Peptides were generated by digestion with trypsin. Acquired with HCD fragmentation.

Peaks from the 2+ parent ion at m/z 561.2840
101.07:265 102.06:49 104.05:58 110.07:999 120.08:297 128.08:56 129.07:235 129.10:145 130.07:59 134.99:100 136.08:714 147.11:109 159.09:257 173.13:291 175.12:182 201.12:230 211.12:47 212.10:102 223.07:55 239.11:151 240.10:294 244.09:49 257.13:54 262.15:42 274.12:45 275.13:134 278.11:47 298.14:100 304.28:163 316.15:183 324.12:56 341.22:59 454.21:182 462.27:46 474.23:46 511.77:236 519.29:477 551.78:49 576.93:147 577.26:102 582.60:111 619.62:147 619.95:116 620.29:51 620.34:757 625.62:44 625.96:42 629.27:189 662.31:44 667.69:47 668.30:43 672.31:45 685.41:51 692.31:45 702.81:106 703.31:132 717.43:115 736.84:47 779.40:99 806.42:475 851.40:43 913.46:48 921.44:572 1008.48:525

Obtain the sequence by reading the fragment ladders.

The neutral mass is 1120.553 Da for the 2+ precursor at m/z 561.2840.

y ions: C-terminus first, starting mass water plus a proton (19.018):
y1 175.12: +156.10 = R
y2 262.15: +87.03 = S
y4 462.27: +200.12 = a gap (could be L/I + S, or T + V, in either order)
y5 519.29: +57.02 = G
y6 620.34: +101.05 = T
y7 806.42: +186.08 = W
y8 921.44: +115.02 = D
y9 1008.48: +87.04 = S
Difference between MH+ and the last y ion: 113.08 = L/I

b ions read from the N-terminal end; the starting point is a proton (1.007):
b2 201.12: +200.11 = a gap (could be L/I + S, or T + V, in either order)
b3 316.15: +115.03 = D

From these steps alone: LSDWTG<gap 200.12>SR. L = Leu or Ile.

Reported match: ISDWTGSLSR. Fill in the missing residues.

SL accounts for the 200.12 gap (calc. 200.116).
Its calculated mass is 1120.551 Da, and the precursor gives 1120.553.

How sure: confident, 99%
Assigned peaks: [(159.09, "immonium W"), (173.13, "a2"), (175.12, "y1"), (201.12, "b2"), (262.15, "y2"), (298.14, "b3-H2O"), (316.15, "b3"), (462.27, "y4"), (519.29, "y5"), (620.34, "y6"), (806.42, "y7"), (921.44, "y8"), (1008.48, "y9")]